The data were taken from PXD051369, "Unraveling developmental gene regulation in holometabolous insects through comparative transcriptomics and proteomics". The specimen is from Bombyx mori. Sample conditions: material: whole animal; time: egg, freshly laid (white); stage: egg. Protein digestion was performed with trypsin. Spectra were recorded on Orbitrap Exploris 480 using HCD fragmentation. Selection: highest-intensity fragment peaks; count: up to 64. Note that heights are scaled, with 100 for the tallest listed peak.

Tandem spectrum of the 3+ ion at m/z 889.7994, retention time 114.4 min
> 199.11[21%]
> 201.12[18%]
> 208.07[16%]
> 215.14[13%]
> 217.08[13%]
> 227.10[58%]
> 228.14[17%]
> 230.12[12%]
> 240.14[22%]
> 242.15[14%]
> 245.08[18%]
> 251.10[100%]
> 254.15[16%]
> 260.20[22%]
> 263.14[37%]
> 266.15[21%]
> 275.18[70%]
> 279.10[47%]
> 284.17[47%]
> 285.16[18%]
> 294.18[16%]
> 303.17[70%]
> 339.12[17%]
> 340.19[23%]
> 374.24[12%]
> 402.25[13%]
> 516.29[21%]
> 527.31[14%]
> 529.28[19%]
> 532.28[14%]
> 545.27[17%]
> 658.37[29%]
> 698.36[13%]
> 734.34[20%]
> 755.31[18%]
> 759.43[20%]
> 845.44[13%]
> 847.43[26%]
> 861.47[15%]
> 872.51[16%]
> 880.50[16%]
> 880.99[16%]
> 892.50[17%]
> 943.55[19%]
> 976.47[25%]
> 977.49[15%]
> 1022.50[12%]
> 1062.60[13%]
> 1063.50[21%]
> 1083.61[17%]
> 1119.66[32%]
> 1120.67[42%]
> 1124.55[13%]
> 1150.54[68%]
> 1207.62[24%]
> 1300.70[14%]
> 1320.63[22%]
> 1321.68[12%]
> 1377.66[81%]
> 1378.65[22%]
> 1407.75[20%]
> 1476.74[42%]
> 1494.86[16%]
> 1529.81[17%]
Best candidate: DYFTNLASLLTQEDIALTHFNLK - good, 90%
Mods: none
Elemental formula: C122H187N29O38
Precursor mass error: +6.4 ppm
Share of listed intensity explained: 18%
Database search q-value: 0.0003
Observed mass: 2666.376 Da
Residues whose order the peaks leave open: D1-Y2, F3-L10, T11-Q12, E13-I15, H19-F20, L22-K23
Labelled peaks:
251.10 a2+
260.20 y2+
279.10 b2+
374.24 y3+
658.37 y5+
759.43 y6+
872.51 y7+
943.55 y8+
1300.70 y11+
1529.81 y13+